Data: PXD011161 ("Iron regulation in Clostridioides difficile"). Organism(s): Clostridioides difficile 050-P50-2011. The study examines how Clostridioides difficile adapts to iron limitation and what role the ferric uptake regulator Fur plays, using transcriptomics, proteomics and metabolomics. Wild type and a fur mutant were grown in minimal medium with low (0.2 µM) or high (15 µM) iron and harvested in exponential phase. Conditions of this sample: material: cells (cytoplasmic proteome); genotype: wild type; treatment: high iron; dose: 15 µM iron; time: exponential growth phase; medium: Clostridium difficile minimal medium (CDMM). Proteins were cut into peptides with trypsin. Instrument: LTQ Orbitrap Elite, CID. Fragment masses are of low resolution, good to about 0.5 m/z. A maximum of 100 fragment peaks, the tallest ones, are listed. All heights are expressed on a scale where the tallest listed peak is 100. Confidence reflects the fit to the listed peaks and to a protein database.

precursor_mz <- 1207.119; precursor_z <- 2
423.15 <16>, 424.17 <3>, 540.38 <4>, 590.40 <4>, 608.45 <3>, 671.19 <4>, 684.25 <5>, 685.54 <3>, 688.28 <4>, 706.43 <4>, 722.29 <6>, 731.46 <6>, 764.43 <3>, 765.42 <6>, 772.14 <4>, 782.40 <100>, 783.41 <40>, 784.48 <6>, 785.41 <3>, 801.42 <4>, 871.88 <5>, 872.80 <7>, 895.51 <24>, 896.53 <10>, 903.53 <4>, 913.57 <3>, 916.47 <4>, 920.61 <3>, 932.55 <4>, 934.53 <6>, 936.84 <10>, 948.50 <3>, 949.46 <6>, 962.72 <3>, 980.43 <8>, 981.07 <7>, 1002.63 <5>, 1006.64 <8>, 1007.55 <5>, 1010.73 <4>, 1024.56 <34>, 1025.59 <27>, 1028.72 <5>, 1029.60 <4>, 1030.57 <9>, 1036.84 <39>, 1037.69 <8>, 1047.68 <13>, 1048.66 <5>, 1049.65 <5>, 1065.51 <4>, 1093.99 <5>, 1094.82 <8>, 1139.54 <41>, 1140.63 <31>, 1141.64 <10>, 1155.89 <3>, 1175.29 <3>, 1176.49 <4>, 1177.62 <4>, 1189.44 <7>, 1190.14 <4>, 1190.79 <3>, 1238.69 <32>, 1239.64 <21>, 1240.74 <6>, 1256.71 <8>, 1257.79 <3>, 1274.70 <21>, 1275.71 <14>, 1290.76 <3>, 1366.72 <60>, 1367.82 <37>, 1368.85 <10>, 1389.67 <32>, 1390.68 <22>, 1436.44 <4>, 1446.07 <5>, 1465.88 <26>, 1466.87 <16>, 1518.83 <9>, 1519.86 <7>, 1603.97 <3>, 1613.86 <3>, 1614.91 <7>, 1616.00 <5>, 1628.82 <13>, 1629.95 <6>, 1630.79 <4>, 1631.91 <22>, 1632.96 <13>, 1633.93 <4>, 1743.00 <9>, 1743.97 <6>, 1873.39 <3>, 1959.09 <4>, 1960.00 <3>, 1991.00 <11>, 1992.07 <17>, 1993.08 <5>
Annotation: 423.15 y3 +FTR, 782.40 y6 +PFD, 895.51 y7 +I, 1024.56 y8 +E, 1139.54 y9 +D, 1238.69 y10 +V, 1366.72 y11 +K, 1465.88 y12 +V, 1628.82 y13 +Y, 1743.00 y14 +N, 936.84 y15 2+ +E, 1959.09 y16 +S, 1036.84 y17 2+ +L, 785.41 b7, 948.50 b8 +Y, 1047.68 b9 +V, 1274.70 b11 +KV, 1389.67 b12 +D, 1518.83 b13 +E, 1631.91 b14 +I, 1991.00 b17 +PFD, 764.43 y6-H2O, 765.42 y6-NH3, 1030.57 b9-NH3, 1256.71 b11-H2O, 1613.86 b14-H2O, 1614.91 b14-NH3, 920.61 a8, 424.17 y3 iso1, 783.41 y6 iso1, 896.53 y7 iso1, 1025.59 y8 iso1, 1048.66 b9 iso1, 1140.63 y9 iso1, 1239.64 y10 iso1, 1275.71 b11 iso1, 1367.82 y11 iso1, 1390.68 b12 iso1, 1466.87 y12 iso1, 1519.86 b13 iso1, 1616.00 b14-NH3 iso1, 1629.95 y13 iso1, 1632.96 b14 iso1, 1743.97 y14 iso1, 1960.00 y16 iso1
Top hit: LIDLSENYVKVDEIPFDFTR
Estimated confidence: 99%
PTMs: none | Matched intensity: 75% | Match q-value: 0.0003 | Protein's organism: Clostridioides difficile